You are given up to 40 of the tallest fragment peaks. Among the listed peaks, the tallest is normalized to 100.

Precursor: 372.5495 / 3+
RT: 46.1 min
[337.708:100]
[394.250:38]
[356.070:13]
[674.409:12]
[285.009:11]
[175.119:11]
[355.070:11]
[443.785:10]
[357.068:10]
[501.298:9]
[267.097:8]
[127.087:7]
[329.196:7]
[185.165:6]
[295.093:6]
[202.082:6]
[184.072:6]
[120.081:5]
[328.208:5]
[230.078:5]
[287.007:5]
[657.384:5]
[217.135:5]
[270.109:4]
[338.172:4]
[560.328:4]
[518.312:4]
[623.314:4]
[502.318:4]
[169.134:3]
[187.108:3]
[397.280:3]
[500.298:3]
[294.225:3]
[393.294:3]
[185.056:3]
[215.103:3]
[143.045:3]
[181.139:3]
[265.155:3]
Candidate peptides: {"NDVIPFVRR": "99%"}
Calculated monoisotopic mass: 1114.6247 Da; Precursor error: +1.7 ppm; Backbone bonds with an ion: 5 of 8; Source protein: Kinetochore-associated protein 1 (KNTC1, P50748); Species: Homo sapiens; Stretches of unproven order: P5-R8
Annotation: imm F (120.081), y1 (175.119), internal DV-CO (187.108), a2 (202.082), internal DV (215.103), b2 (230.078), y5-NH3²⁺ (329.196), y5²⁺ (337.708), y6²⁺ (394.250), y7²⁺ (443.785), internal PFVR (500.298), y8²⁺ (501.298), y4-NH3 (560.328), y5-NH3 (657.384), y5 (674.409)

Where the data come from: Material from Homo sapiens was analysed. Conditions of this sample: extract: whole proteome; method: triplex SILAC (light/medium/heavy), basic reversed-phase fractionation, Q Exactive; silac mix: light DMSO, medium lenalidomide 1 uM, heavy lenalidomide 10 uM; fraction: 09. Digestion was done with trypsin. Frag. method: HCD.